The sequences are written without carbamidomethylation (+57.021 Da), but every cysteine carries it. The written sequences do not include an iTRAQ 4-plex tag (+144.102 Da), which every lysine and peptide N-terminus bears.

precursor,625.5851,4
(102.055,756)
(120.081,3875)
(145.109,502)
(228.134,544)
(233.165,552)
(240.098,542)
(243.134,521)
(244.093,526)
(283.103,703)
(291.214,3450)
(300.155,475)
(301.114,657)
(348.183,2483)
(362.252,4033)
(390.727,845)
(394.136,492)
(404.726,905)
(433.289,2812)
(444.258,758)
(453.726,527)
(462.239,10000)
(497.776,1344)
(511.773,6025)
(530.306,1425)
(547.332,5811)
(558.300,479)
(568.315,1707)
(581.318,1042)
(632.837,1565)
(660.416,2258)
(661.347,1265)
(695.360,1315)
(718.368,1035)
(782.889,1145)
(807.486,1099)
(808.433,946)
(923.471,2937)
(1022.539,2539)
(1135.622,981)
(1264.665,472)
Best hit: LGEHNIDVLEGNEQFINAAK
Confidence: very high
Formula: C104[13C]6H175N29[15N]2O35
Explained intensity: 93%
Cleavages seen: 17 of 19
Protein's organism: Sus scrofa
Peak annotations:
(102.055,756) <immonium E>
(120.081,3875) <immonium F>
(145.109,502) <whole tag>
(228.134,544) <int. NI>
(233.165,552) <?>
(240.098,542) <?>
(243.134,521) <int. LE>
(244.093,526) <int. NE>
(283.103,703) <int. EGN-H2O>
(291.214,3450) <y1>
(300.155,475) <int. LEG>
(301.114,657) <int. EGN>
(348.183,2483) <b5++>
(362.252,4033) <y2>
(390.727,845) <?>
(394.136,492) <?>
(404.726,905) <b6++>
(433.289,2812) <y3>
(444.258,758) <b3>
(453.726,527) <b7-NH3++>
(462.239,10000) <b7++>
(497.776,1344) <?>
(511.773,6025) <b8++>
(530.306,1425) <y4-NH3>
(547.332,5811) <y4>
(558.300,479) <?>
(568.315,1707) <b9++>
(581.318,1042) <b4>
(632.837,1565) <b10++>
(660.416,2258) <y5>
(661.347,1265) <b11++>
(695.360,1315) <b5>
(718.368,1035) <b12++>
(782.889,1145) <b13++>
(807.486,1099) <y6>
(808.433,946) <?>
(923.471,2937) <b7>
(1022.539,2539) <b8>
(1135.622,981) <b9>
(1264.665,472) <b10>

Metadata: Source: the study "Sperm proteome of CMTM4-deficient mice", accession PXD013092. Origin (species): Mus musculus. Sample conditions: material: sperm; itraq mix: Cmtm4 knockout and wild type. Digestion of the proteins employed trypsin. Measured on Q Exactive.